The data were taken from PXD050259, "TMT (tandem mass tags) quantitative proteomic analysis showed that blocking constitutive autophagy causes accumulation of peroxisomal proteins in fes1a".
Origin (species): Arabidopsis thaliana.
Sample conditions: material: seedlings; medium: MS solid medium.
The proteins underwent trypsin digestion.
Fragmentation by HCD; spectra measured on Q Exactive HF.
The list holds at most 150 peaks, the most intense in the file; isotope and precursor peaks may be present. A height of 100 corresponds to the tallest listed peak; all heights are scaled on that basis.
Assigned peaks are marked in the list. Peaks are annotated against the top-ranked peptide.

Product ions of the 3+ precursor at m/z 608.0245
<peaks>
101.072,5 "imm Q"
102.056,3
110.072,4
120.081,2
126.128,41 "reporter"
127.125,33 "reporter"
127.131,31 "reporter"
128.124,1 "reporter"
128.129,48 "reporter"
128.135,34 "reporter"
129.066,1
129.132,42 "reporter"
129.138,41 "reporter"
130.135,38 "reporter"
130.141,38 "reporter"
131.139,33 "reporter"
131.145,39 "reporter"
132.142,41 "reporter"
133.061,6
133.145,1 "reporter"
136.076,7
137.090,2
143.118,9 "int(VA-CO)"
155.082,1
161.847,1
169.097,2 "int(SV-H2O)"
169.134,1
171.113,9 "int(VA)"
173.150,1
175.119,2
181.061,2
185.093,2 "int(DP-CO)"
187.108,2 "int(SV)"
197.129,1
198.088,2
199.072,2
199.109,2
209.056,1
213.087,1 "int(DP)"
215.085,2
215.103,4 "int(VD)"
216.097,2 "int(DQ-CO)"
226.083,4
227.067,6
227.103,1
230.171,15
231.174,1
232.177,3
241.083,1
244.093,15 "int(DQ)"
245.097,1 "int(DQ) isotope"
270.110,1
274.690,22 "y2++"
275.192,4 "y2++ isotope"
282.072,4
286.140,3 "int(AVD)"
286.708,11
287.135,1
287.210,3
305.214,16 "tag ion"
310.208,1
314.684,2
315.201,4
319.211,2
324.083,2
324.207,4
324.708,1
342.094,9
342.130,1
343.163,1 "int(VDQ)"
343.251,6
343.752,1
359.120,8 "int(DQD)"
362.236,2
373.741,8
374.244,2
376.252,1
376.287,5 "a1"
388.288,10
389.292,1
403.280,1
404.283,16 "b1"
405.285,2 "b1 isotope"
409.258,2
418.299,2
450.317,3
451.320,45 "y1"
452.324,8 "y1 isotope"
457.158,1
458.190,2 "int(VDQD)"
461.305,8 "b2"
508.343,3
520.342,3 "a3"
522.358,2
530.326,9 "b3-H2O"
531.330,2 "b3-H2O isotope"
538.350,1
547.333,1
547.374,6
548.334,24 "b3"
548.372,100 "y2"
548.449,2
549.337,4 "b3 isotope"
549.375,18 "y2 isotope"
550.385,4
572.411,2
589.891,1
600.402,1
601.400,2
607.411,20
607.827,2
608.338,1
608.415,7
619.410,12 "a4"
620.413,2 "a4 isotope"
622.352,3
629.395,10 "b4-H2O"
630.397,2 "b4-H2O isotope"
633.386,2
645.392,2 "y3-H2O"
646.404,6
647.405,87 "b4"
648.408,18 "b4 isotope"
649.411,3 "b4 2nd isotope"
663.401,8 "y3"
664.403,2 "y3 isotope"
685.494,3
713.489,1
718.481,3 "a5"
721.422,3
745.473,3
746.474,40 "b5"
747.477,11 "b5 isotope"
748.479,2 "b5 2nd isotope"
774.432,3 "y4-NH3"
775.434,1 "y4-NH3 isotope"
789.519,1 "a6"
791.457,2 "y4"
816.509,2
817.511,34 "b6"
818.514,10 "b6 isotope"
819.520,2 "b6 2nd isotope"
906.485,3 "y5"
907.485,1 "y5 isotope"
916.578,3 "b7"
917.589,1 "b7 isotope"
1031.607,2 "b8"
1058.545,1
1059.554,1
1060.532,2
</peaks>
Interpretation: [TMTpro]-VGSVVAVDQDPK[TMTpro] (99%)
Formula: C68[13C]14H138N16[15N]4O25 | Calculated mass: 1821.0493 Da | Precursor error: +1.3 ppm | Explained intensity: 82% | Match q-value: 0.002 | Observed mass: 1821.052 Da | Residues whose order the peaks leave open: none